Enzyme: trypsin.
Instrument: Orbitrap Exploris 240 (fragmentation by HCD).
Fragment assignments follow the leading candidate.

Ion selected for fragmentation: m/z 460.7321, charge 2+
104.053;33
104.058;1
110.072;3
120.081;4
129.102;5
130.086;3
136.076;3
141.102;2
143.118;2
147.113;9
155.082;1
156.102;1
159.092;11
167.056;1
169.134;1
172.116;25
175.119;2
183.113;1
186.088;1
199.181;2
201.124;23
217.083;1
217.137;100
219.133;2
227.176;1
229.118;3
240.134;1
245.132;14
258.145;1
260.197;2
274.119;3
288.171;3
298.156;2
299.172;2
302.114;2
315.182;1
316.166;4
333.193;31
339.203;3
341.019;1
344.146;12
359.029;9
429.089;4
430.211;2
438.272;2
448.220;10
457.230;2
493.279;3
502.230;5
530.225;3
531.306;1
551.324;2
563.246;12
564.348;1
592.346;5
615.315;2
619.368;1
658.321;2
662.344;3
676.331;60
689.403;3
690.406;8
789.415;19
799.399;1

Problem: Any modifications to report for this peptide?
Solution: No modification to report.

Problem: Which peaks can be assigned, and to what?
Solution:
147.113	y1
333.193	y2
448.220	y3
563.246	y4
676.331	y5
789.415	y6
245.132	b2
129.102	y1-H2O
130.086	y1-NH3
315.182	y2-H2O
316.166	y2-NH3
430.211	y3-H2O
658.321	y5-H2O
217.137	a2
199.181	int IL-CO
201.124	int LD-CO
227.176	int IL
229.118	int LD
274.119	int DW-CO
302.114	int DW
344.146	int LDD
457.230	int ILDD
530.225	int LDDW
104.053	imm. M
159.092	imm. W

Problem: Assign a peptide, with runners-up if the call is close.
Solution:
1. MILDDWK - almost certain

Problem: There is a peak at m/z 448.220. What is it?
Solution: m/z 448.220 is labelled y3, which refers to the last 3 residues (DWK), charge 1+.